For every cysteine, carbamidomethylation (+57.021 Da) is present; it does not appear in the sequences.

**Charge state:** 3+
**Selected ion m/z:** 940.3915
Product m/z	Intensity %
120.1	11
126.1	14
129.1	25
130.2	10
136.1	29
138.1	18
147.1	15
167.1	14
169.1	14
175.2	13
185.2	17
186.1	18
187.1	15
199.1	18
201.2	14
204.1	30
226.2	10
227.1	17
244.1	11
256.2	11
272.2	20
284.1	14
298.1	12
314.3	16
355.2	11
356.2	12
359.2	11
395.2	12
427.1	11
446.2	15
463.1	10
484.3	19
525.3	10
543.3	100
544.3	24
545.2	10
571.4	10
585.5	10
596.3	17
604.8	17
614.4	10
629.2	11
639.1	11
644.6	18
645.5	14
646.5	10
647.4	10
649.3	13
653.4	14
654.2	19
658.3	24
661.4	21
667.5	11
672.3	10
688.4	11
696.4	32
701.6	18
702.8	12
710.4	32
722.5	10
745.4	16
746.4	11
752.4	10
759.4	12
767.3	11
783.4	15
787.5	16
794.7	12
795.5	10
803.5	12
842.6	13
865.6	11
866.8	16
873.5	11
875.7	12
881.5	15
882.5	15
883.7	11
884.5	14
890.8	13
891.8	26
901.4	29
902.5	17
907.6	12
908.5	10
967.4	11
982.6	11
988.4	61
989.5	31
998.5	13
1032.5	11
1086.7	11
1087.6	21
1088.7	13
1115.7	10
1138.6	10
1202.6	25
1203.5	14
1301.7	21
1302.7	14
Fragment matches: 175.2: y1 +R; 272.2: y2 +P; 359.2: y3 +S; 446.2: y4 +S; 543.3: y5 +P; 658.3: y6 +D; 787.5: y7 +E; 901.4: y8 +N; 988.4: y9 +S; 1087.6: y10 +V; 1202.6: y11 +D; 1301.7: y12 +V; 710.4: b12++; 866.8: b15++ +VVD; 525.3: y5-H2O; 463.1: b4-H2O; 604.8: b11-H3PO4++; 661.4: b12-H3PO4++; 1032.5: b19-H3PO4++; 1138.6: b21-H3PO4++; 767.3: a7; 544.3: y5 iso1; 902.5: y8 iso1; 989.5: y9 iso1; 1088.7: y10 iso1; 1203.5: y11 iso1; 1302.7: y12 iso1
Match: YDSDGEKS[Phospho]DDNLVVDVSNEDPSSPR
Assignment confidence: likely
Also possible: YDS[Phospho]DGEKSDDNLVVDVSNEDPSSPR (long shot)
The peaks do not settle the modification site.
Protein match: Transducin-like enhancer protein 4 (TLE4, Q04727)
Location: 243-267
Protein's organism: Homo sapiens

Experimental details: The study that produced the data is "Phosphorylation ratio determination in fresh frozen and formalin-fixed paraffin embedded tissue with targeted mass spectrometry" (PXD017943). Organism(s): Homo sapiens. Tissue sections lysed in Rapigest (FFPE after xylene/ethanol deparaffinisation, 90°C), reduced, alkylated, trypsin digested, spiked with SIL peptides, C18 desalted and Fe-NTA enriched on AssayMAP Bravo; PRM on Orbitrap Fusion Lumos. The sample: material: fresh frozen brain tissue; clinical group: normal brain. Instrument: Orbitrap Fusion Lumos. Fragment tolerance: 0.5 m/z.